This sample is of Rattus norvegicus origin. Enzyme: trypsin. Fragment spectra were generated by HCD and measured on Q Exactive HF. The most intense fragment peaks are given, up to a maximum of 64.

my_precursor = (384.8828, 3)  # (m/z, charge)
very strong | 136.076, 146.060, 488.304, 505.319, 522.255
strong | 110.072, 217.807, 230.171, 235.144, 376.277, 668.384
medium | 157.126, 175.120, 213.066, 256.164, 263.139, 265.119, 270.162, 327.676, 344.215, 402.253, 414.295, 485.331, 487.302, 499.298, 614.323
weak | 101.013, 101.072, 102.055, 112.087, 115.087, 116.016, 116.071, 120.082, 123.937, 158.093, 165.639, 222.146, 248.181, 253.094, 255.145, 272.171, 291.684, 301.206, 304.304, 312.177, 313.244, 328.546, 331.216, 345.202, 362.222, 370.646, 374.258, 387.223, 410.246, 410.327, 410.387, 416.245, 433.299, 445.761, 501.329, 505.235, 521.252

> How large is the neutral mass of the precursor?
Using (m/z − 1.00728) × 3, the mass is 1151.627 Da.

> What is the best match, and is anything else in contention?
[TMT6plex]-TAHDIGGPR 0.95

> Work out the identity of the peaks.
{"Imm-H": 110.072, "Imm-R-NH3": 112.087, "y1-NH3": 158.093, "y1": 175.120, "tag ion": 230.171, "y2-NH3": 255.145, "b3++": 270.162, "y2": 272.171, "b4++": 327.676, "b1": 331.216, "a2": 374.258, "b2": 402.253, "y5": 499.298, "y6": 614.323}

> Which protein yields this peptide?
Probable ATP-dependent RNA helicase DDX20 (Ddx20, F1MAM8), residues 42 to 50.

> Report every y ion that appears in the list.
y1, y2, y5 and y6.

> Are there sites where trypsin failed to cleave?
No, none.